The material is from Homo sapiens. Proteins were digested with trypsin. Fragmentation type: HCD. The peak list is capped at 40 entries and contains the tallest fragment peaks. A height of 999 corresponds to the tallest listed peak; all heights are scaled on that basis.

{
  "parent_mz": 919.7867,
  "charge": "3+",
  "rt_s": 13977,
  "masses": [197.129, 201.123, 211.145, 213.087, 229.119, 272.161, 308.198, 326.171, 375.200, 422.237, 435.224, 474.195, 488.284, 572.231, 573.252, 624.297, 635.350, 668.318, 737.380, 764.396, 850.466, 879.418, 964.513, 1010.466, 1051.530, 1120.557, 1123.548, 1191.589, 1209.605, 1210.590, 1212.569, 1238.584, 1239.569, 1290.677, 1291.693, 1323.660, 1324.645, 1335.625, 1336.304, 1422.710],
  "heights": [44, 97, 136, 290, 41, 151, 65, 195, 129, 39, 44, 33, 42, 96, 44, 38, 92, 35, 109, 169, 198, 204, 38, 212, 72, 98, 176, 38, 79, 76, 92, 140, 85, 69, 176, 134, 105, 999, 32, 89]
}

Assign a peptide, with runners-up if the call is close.
LPPLNSDIGGSSANVPDLMDEFIAER - 99%

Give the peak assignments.
375.200 y3 +AER; 488.284 y4 +I; 635.350 y5 +F; 764.396 y6 +E; 879.418 y7 +D; 1010.466 y8 +M; 1123.548 y9 +L; 1238.584 y10 +D; 1335.625 y11 +P; 668.318 y11++; 211.145 b2 +LP; 308.198 b3 +P; 737.380 b7; 850.466 b8 +I; 964.513 b10 +GG; 1051.530 b11 +S; 1209.605 b13 +SA; 1323.660 b14 +N; 1422.710 b15 +V; 1120.557 b12-H2O; 1191.589 b13-H2O; 197.129 internal VP; 201.123 internal DI-CO; 213.087 internal PD; 229.119 internal DI; 326.171 internal PDL; 624.297 internal PPLNSD

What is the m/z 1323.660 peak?
At m/z 1323.660: b14, corresponding to the first 14 residues (LPPLNSDIGGSSAN), charge 1+.

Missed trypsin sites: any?
No site was missed.

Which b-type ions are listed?
b2, b3, b7, b8, b10, b11, b13, b14 and b15.

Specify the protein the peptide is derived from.
Ral GTPase-activating protein subunit alpha-1 (RALGAPA1, Q6GYQ0), residues 821 to 846.